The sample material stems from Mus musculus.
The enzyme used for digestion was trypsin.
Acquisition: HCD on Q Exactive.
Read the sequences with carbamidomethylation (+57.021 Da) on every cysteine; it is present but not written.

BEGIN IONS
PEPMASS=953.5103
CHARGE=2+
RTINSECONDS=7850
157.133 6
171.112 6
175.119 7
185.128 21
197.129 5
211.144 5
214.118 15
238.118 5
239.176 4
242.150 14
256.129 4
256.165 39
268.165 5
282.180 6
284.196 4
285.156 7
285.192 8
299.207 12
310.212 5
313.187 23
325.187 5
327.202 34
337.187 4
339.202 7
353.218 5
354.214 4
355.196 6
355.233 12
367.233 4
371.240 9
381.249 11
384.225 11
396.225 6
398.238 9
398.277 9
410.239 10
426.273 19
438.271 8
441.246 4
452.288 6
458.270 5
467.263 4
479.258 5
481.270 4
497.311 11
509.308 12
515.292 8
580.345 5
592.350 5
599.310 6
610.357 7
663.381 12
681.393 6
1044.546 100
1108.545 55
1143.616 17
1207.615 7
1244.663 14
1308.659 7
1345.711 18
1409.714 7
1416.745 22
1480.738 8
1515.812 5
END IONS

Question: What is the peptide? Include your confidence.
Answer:
1) LAAAVATTVPFSATM[+15.9949]SPVR (near certain)

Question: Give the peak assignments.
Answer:
a2 157.13
y1 175.12
b2 185.13
AAA internal 214.12
AAV internal 242.15
b3 256.17
a4 299.21
AAAV internal 313.19
b4 327.20
y3-NH3 354.21
y3 371.24
a5 398.28
b5 426.27
y4-NH3 441.25
y4 458.27
b6 497.31
b7-H2O 580.35
b8-H2O 681.39
y10-CH4SO 1044.55
y10 1108.55
y11-CH4SO 1143.62
y11 1207.62
y12-CH4SO 1244.66
y12 1308.66
y13-CH4SO 1345.71
y13 1409.71
y14-CH4SO 1416.75
y14 1480.74
y15-CH4SO 1515.81